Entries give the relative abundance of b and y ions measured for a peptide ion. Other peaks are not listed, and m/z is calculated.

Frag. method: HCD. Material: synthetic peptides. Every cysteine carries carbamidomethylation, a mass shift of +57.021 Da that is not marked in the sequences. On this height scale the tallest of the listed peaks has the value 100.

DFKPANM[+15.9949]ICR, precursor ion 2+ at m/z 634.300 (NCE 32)
175.119 / 4% (y1),
263.103 / 3% (b2),
335.150 / 2% (y2),
391.198 / 2% (b3),
439.205 / 24% (y7(2+)),
448.234 / 3% (y3),
488.250 / 2% (b4),
503.252 / 20% (y8(2+)),
576.786 / 6% (y9(2+)),
595.269 / 2% (y4),
709.312 / 5% (y5),
780.349 / 7% (y6),
877.402 / 100% (y7),
1005.497 / 3% (y8)

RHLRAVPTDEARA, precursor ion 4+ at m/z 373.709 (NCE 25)
212.135 / 1% (b5(3+)),
245.158 / 9% (b6(3+)),
246.156 / 6% (y2),
282.180 / 2% (b4(2+)),
317.193 / 27% (y3),
317.698 / 7% (b5(2+)),
367.233 / 100% (b6(2+)),
415.759 / 2% (b7(2+)),
446.236 / 25% (y4),
466.283 / 11% (b8(2+)),
523.796 / 20% (b9(2+)),
561.263 / 25% (y5),
662.310 / 3% (y6)

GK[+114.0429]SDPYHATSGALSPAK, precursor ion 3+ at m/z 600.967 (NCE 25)
147.113 / 3% (y1),
300.167 / 16% (b2),
315.203 / 8% (y3),
387.199 / 3% (b3),
402.235 / 2% (y4),
450.204 / 10% (b7(2+)),
485.723 / 7% (b8(2+)),
502.226 / 14% (b4),
515.319 / 1% (y5),
520.280 / 13% (y11(2+)),
536.246 / 4% (b9(2+)),
579.762 / 2% (b10(2+)),
643.377 / 5% (y7),
643.792 / 2% (b12(2+)),
650.338 / 53% (y13(2+)),
700.334 / 4% (b13(2+)),
707.852 / 15% (y14(2+)),
730.409 / 9% (y8),
743.850 / 5% (b14(2+)),
751.368 / 100% (y15(2+)),
762.342 / 6% (b6),
831.457 / 17% (y9),
872.437 / 2% (y16(2+)),
899.401 / 2% (b7),
902.494 / 14% (y10),
1039.553 / 3% (y11)

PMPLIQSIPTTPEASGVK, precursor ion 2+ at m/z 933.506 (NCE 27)
229.101 / 7% (b2),
326.153 / 2% (b3),
390.235 / 2% (y4),
439.237 / 14% (b4),
461.272 / 2% (y5),
552.321 / 16% (b5),
680.380 / 12% (b6),
687.367 / 10% (y7),
714.391 / 2% (y14(2+)),
767.412 / 8% (b7),
788.415 / 2% (y8),
819.459 / 52% (y16(2+)),
880.496 / 13% (b8),
884.979 / 4% (y17(2+)),
889.463 / 2% (y9),
986.515 / 100% (y10),
1099.599 / 10% (y11),
1186.631 / 19% (y12),
1314.690 / 17% (y13),
1427.774 / 4% (y14),
1637.911 / 2% (y16)

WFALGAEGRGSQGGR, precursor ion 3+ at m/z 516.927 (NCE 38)
175.119 / 10% (y1),
289.162 / 2% (y3),
334.155 / 10% (b2),
387.702 / 21% (y8(2+)),
405.192 / 6% (b3),
417.220 / 2% (y4),
452.223 / 3% (y9(2+)),
487.742 / 5% (y10(2+)),
504.252 / 2% (y5),
516.253 / 39% (y11(2+)),
561.274 / 12% (y6),
572.794 / 40% (y12(2+)),
608.313 / 100% (y13(2+)),
681.847 / 60% (y14(2+))

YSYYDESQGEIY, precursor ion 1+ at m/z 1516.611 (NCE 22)
609.288 / 11% (y5),
692.256 / 4% (b5),
696.320 / 12% (y6),
821.299 / 9% (b6),
825.362 / 9% (y7),
908.331 / 7% (b7),
940.389 / 7% (y8),
1036.389 / 29% (b8),
1093.411 / 13% (b9),
1103.453 / 11% (y9),
1222.453 / 79% (b10),
1266.516 / 10% (y10),
1335.538 / 100% (b11)

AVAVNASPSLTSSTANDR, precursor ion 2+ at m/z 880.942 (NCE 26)
171.113 / 6% (b2),
175.119 / 2% (y1),
242.150 / 29% (b3),
290.146 / 1% (y2),
341.218 / 12% (b4),
404.189 / 3% (y3),
455.261 / 6% (b5),
475.226 / 3% (y4),
526.298 / 13% (b6),
574.781 / 6% (y11(2+)),
576.274 / 3% (y5),
613.330 / 15% (b7),
618.297 / 3% (y12(2+)),
663.306 / 5% (y6),
710.837 / 3% (y14(2+)),
750.338 / 8% (y7),
760.371 / 7% (y15(2+)),
795.890 / 4% (y16(2+)),
851.385 / 14% (y8),
910.499 / 2% (b10),
964.469 / 4% (y9),
1011.547 / 2% (b11),
1051.501 / 5% (y10),
1148.554 / 100% (y11),
1235.586 / 45% (y12),
1306.623 / 19% (y13),
1420.666 / 26% (y14),
1519.735 / 2% (y15),
1590.772 / 1% (y16)

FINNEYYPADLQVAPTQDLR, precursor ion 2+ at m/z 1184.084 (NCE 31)
175.119 / 6% (y1),
261.160 / 6% (b2),
288.203 / 27% (y2),
375.203 / 5% (b3),
403.230 / 4% (y3),
489.246 / 3% (b4),
531.289 / 2% (y4),
618.288 / 14% (b5),
632.336 / 2% (y5),
712.381 / 6% (y13(2+)),
729.389 / 52% (y6),
781.352 / 6% (b6),
793.912 / 2% (y14(2+)),
800.426 / 40% (y7),
944.415 / 3% (b7),
1027.553 / 11% (y9),
1140.637 / 21% (y10),
1255.664 / 7% (y11),
1326.701 / 5% (y12),
1423.754 / 100% (y13),
1586.817 / 22% (y14),
1749.881 / 10% (y15),
1878.923 / 1% (y16)

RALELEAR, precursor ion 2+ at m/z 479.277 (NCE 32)
175.119 / 35% (y1),
246.156 / 100% (y2),
470.272 / 27% (b4),
488.283 / 17% (y4),
583.356 / 19% (b5),
617.325 / 8% (y5),
712.399 / 92% (b6),
730.409 / 21% (y6),
783.436 / 19% (b7),
801.446 / 37% (y7)

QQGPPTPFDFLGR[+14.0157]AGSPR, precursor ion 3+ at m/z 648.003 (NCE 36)
175.119 / 3% (y1),
257.124 / 7% (b2),
272.172 / 2% (y2),
314.146 / 3% (b3),
357.704 / 3% (y7(2+)),
414.246 / 1% (y8(2+)),
416.225 / 1% (y4),
487.262 / 3% (y5),
487.780 / 51% (y9(2+)),
545.294 / 6% (y10(2+)),
618.828 / 6% (y11(2+)),
667.354 / 100% (y12(2+)),
714.401 / 1% (y7),
717.878 / 18% (y13(2+)),
766.404 / 81% (y14(2+)),
814.931 / 33% (y15(2+)),
843.442 / 73% (y16(2+)),
907.471 / 1% (y17(2+)),
974.553 / 5% (y9),
1333.701 / 2% (y12)

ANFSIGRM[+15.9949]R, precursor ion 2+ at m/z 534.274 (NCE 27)
175.119 / 64% (y1),
186.087 / 100% (b2),
268.142 / 4% (y4(2+)),
322.154 / 12% (y2),
324.684 / 7% (y5(2+)),
333.156 / 36% (b3),
368.200 / 15% (y6(2+)),
420.188 / 21% (b4),
441.734 / 37% (y7(2+)),
498.756 / 22% (y8(2+)),
533.272 / 6% (b5),
648.361 / 3% (y5),
735.393 / 10% (y6),
746.394 / 14% (b7),
893.430 / 20% (b8)

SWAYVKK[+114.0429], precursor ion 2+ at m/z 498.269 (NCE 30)
261.156 / 14% (y1),
274.119 / 77% (b2),
345.156 / 15% (b3),
389.251 / 45% (y2),
454.753 / 2% (y6(2+)),
488.319 / 26% (y3),
508.219 / 2% (b4),
651.382 / 37% (y4),
722.420 / 100% (y5)

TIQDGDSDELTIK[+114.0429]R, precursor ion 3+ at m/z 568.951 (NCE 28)
175.119 / 18% (y1),
215.139 / 38% (b2),
316.198 / 10% (y4(2+)),
343.198 / 7% (b3),
372.740 / 8% (y5(2+)),
417.257 / 38% (y2),
458.225 / 4% (b4),
530.341 / 41% (y3),
538.291 / 4% (y8(2+)),
624.315 / 6% (y10(2+)),
630.273 / 4% (b6),
631.389 / 100% (y4),
681.828 / 15% (y11(2+)),
744.473 / 35% (y5),
745.858 / 32% (y12(2+)),
832.332 / 9% (b8),
873.515 / 18% (y6),
961.375 / 16% (b9),
988.542 / 12% (y7),
1075.574 / 8% (y8),
1190.601 / 4% (y9),
1247.623 / 7% (y10)

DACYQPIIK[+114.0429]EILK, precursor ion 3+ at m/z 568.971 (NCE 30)
147.113 / 21% (y1),
187.071 / 32% (b2),
260.197 / 11% (y2),
347.102 / 37% (b3),
373.281 / 6% (y3),
429.276 / 14% (y6(2+)),
502.324 / 16% (y4),
510.165 / 11% (b4),
534.345 / 71% (y8(2+)),
638.224 / 27% (b5),
735.277 / 9% (b6),
744.461 / 47% (y5),
759.921 / 11% (y11(2+)),
848.361 / 3% (b7),
857.545 / 83% (y6),
970.630 / 10% (y7),
1067.682 / 100% (y8),
1195.741 / 5% (y9)